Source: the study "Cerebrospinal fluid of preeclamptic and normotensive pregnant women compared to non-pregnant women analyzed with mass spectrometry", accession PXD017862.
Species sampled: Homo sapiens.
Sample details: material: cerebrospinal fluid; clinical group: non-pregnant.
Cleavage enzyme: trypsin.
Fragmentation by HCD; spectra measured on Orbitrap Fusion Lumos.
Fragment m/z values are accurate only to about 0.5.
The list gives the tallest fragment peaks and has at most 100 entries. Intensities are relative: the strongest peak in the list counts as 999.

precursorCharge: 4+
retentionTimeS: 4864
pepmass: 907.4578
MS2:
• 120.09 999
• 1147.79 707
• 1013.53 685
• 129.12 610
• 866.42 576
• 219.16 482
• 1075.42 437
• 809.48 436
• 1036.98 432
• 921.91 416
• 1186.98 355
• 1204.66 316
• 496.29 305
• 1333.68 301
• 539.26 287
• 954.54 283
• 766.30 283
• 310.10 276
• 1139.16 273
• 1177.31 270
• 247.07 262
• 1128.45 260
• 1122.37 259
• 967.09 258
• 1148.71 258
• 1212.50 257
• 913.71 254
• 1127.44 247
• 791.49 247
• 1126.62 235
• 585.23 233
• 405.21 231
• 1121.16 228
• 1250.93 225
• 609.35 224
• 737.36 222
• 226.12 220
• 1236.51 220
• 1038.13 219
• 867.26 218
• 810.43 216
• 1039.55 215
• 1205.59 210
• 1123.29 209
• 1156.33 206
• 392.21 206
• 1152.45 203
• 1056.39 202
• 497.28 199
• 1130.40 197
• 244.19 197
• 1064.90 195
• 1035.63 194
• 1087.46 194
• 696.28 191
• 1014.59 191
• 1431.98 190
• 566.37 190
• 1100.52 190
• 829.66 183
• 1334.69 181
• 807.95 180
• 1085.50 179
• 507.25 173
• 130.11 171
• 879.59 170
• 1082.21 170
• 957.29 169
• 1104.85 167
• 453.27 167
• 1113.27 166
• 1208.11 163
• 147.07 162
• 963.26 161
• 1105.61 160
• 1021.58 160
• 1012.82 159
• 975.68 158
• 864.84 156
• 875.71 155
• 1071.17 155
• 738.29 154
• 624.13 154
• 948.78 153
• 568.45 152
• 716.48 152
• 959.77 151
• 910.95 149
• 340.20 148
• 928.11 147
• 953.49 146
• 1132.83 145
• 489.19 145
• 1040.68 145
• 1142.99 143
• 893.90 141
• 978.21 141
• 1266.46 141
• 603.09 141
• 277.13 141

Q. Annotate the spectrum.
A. 147.07: y1 +K, 310.10: y2 +Y, 496.29: y4 +GE, 609.35: y5 +L, 737.36: y6 +Q, 866.42: y7 +E, 1013.53: y8 +F, 1126.62: y9 +L, 921.91: y15^2+, 978.21: y16^2+ +L, 1147.79: y19^2+ +PQN, 247.07: b2 +VF, 766.30: b6, 1075.42: b9 +PLV, 1204.66: b10 +E, 603.09: b10^2+, 1333.68: b11 +E, 1186.98: b20^2+, 129.12: y1-H2O, 219.16: a2, 120.09: imm. F, 867.26: y7 isotope, 1014.59: y8 isotope, 1205.59: b10 isotope, 1334.69: b11 isotope

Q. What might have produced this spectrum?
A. VFDEFKPLVEEPQNLIKQNCELFEQLGEYK, probability 99%